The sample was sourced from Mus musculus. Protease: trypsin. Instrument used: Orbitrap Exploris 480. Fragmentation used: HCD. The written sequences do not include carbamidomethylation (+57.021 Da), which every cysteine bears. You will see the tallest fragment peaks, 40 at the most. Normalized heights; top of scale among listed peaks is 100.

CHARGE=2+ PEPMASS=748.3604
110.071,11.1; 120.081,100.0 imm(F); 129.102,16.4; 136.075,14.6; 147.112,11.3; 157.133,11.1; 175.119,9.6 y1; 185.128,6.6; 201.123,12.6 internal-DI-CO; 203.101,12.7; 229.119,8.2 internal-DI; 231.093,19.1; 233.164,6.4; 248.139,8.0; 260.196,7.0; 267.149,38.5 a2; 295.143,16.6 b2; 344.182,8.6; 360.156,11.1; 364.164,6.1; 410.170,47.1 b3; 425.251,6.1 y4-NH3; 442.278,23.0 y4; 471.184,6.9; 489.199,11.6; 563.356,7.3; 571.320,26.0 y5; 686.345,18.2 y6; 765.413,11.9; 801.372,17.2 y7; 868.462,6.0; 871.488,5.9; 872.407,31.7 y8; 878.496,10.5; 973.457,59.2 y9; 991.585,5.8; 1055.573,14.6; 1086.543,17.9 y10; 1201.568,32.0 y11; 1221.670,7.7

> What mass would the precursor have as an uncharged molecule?
1494.706 Da = 2 × (m/z − 1.00728).

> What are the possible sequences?
FFDITADDEPLGR
Confidence: 0.99